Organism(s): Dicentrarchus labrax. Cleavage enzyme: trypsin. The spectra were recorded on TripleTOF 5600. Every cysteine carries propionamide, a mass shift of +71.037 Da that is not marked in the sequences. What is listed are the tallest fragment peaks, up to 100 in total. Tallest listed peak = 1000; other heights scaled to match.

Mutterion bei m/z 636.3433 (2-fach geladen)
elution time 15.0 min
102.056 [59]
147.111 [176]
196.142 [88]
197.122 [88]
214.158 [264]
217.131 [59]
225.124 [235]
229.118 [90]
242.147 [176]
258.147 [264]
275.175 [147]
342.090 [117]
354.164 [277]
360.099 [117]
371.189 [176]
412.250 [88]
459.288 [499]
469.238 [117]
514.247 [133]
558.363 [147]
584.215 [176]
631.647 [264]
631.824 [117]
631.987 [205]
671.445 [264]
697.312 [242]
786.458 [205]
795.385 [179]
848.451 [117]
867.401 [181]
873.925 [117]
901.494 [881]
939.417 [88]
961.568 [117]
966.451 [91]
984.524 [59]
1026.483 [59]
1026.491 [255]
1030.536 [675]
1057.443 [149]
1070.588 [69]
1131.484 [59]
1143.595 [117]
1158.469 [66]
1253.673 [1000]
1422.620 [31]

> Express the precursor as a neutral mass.
1270.672 Da = 2 × (m/z − 1.00728).

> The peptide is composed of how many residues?
Residue count: 11.

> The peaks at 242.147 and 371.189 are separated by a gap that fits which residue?
Subtraction gives 129.042, which matches the residue mass of glutamate (E) (129.043).

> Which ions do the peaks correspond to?
y1 (147.111), y2 (275.175), y4 (459.288), y5 (558.363), y6 (671.445), y7 (786.458), y8 (901.494), y9 (1030.536), y10 (1143.595), b2 (242.147), b3 (371.189), y2-NH3 (258.147), b2-NH3 (225.124), b3-NH3 (354.164), b5-NH3 (584.215), b6-NH3 (697.312), b7-H2O (795.385), b8-NH3 (867.401), a2 (214.158), internal DL (229.118), internal EDD-H2O (342.090), internal EDD (360.099), internal VALQ (412.250)

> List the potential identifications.
QLEDDLVALQK
Conf.: 99%